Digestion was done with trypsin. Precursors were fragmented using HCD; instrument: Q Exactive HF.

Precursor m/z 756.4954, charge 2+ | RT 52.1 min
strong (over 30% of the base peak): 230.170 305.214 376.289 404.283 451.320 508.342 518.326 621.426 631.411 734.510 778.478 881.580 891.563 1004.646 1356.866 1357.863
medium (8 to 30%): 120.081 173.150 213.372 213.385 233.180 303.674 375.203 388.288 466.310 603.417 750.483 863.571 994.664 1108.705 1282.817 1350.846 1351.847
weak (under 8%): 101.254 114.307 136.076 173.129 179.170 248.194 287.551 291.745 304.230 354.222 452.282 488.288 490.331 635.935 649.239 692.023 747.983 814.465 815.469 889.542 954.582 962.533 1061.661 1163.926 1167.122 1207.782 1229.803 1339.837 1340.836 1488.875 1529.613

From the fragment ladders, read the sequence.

Precursor m/z 756.4954, charge 2+, neutral mass 1510.976 Da.

Reading the y ions from the C-terminus, with water plus a proton (19.018) as the start:
y1 451.320: +432.302 = K(+304.21)
y2 508.342: +57.022 = G
y3 621.426: +113.084 = L/I
y4 734.510: +113.084 = L/I
y5 881.580: +147.070 = F
y6 994.664: +113.084 = L/I
y7 1108.705: +114.041 = N
Gap between the last y ion and the whole peptide (MH+): 403.28 = V with the terminal +304.21

b ladder as read from the N-terminus, with a proton (1.007) as the base:
b1 404.283: +403.276 = V with the terminal +304.21
b2 518.326: +114.043 = N
b3 631.411: +113.085 = L/I
b4 778.478: +147.067 = F
b5 891.563: +113.085 = L/I
b6 1004.646: +113.083 = L/I
b7 1061.661: +57.015 = G
Last b ion to MH+ minus water: 432.31 = K(+304.21)

Answer: the peptide is (tmtpro)-VNLFILGK(tmtpro), with calculated mass 1510.973 Da. Caveat: nothing in these steps tells L from I.

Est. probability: 0.99
Fragment annotation:
451.32: y1+
508.34: y2+
621.43: y3+
734.51: y4+
881.58: y5+
994.66: y6+
1108.71: y7+
404.28: b1+
518.33: b2+
631.41: b3+
778.48: b4+
891.56: b5+
1004.65: b6+
1061.66: b7+
376.29: a1+
490.33: a2+
603.42: a3+
750.48: a4+
863.57: a5+
747.98: prec-NH3++
375.20: int. NLF
488.29: int. NLFI
120.08: imm(F)
305.21: cleaved tag